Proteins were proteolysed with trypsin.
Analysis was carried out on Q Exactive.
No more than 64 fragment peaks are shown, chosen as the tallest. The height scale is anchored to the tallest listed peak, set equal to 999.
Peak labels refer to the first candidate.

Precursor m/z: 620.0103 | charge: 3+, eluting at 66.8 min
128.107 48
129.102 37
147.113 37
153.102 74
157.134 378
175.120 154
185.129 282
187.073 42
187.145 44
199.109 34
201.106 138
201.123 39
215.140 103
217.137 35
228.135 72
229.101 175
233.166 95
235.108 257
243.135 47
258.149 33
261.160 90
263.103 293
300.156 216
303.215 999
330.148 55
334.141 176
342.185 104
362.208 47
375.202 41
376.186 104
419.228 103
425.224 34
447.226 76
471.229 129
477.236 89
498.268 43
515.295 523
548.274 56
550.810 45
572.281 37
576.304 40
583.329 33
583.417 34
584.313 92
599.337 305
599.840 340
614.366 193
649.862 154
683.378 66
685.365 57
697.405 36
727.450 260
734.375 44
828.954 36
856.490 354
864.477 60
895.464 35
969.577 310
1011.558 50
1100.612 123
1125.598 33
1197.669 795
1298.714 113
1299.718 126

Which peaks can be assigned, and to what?
157.134: a2, 175.120: y1, 185.129: b2, 187.073: internal-AD, 187.145: internal-LT-CO, 199.109: internal-TP, 201.106: internal-PM-CO, 215.140: internal-LT, 229.101: internal-PM, 233.166: internal-FL-CO, 235.108: internal-DF-CO, 243.135: internal-LE, 258.149: y4^2+, 261.160: internal-FL, 263.103: internal-DF, 300.156: b3, 303.215: y2, 330.148: internal-TPM, 334.141: internal-ADF, 342.185: internal-PML, 362.208: internal-FLT, 376.186: internal-DFL, 419.228: a4, 447.226: b4, 471.229: internal-PMLE, 477.236: internal-DFLT, 498.268: y4-NH3, 515.295: y4, 550.810: y9^2+, 584.313: internal-PMLEL, 599.337: y10^2+, 599.840: y10^2+ isotope, 614.366: y5, 649.862: y11^2+, 683.378: internal-PMLELV, 697.405: y12-H2O^2+, 727.450: y6, 856.490: y7, 969.577: y8, 1100.612: y9, 1197.669: y10, 1298.714: y11, 1299.718: y11 isotope

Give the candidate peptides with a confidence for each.
IADFLTPMLELVPDKR
Posterior probability: 0.99
Other possibilities: n/a

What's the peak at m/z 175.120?
Assignment for m/z 175.120: y1, i.e. the last residue (R), charge 1+.